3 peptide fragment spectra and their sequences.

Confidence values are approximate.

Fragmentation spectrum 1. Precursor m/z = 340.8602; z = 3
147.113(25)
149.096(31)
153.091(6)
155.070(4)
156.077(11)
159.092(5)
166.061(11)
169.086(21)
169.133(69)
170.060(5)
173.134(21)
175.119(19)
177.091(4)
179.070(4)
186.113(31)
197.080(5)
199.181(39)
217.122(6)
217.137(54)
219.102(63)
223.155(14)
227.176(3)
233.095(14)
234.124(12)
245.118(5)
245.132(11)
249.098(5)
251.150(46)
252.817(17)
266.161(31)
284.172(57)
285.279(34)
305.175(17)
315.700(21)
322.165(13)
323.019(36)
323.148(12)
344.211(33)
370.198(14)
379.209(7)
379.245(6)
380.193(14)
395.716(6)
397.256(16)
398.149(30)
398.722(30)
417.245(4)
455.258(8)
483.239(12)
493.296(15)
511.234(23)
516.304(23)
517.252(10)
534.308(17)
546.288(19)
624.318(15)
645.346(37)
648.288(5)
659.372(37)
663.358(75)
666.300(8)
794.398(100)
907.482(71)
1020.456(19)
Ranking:
* ILMEHIHK - 99%
Mods: none
Theoretical neutral mass: 1019.5586 Da
Precursor mass error: +0.1 ppm
Cleavages seen: 6 of 7
Assigned peaks:
ion	m/z
y1	147.11
a2	199.18
b2	227.18
y2-H2O	266.16
y2	284.17
y3-H2O	379.25
int. EHI	380.19
y3	397.26
int. MEH	398.15
int. LMEH	511.23
y4-H2O	516.30
int. EHIH	517.25
b5	624.32
y5-H2O	645.35
y5	663.36
y6	794.40
y7	907.48

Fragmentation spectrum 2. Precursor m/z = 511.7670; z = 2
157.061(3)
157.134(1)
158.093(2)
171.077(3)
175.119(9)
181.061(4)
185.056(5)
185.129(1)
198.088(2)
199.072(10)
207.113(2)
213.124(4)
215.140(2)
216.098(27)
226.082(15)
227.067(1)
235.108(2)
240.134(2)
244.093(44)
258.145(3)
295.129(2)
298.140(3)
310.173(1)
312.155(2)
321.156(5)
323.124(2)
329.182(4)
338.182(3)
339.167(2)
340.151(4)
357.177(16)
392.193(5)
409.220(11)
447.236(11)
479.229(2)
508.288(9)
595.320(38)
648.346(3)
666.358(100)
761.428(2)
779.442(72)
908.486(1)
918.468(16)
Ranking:
* NEIASVAYR - 99%
Mods: none
Theoretical neutral mass: 1021.5193 Da
Precursor mass error: +0.2 ppm
Cleavages seen: 8 of 8
Assigned peaks:
ion	m/z
int. IA-CO	157.13
y1-NH3	158.09
y1	175.12
int. IA	185.13
int. AY-CO	207.11
a2	216.10
b2-H2O	226.08
b2-NH3	227.07
int. AY	235.11
int. ASV-H2O	240.13
b2	244.09
int. ASV	258.15
y2-NH3	321.16
a3	329.18
y2	338.18
b3-H2O	339.17
b3-NH3	340.15
b3	357.18
y3-NH3	392.19
y3	409.22
y4	508.29
y5	595.32
y6-H2O	648.35
y6	666.36
y7-H2O	761.43
y7	779.44
y8	908.49

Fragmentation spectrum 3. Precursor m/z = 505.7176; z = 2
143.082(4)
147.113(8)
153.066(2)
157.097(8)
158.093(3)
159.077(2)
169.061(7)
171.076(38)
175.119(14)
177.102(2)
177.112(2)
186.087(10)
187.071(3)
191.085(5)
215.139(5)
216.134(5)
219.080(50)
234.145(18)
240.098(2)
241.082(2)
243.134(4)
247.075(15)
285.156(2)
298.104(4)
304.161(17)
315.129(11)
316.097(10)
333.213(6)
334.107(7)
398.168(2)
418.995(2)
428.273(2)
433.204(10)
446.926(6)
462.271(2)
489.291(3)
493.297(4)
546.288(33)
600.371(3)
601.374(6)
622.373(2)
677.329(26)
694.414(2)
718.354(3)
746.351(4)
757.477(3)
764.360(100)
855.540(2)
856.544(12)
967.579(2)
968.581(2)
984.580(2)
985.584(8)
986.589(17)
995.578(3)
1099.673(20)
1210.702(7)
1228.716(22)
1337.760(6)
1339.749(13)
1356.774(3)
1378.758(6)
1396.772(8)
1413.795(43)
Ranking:
* DMSMLEER - 99%
Mods: none
Theoretical neutral mass: 1009.4209 Da
Precursor mass error: -0.2 ppm
Cleavages seen: 6 of 7
Assigned peaks:
ion	m/z
y1-NH3	158.09
y1	175.12
int. LE-CO	215.14
a2	219.08
int. LE	243.13
b2	247.08
y2	304.16
b3-H2O	316.10
b3	334.11
y3	433.20
y4	546.29
y5	677.33
y6-H2O	746.35
y6	764.36

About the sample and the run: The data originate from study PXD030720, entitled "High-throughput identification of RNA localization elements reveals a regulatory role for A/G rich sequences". Taxon: Mus musculus. Digest: trypsin. Mass spectrometer: Q Exactive HF. Note that fragments of known charge are reported as if singly charged.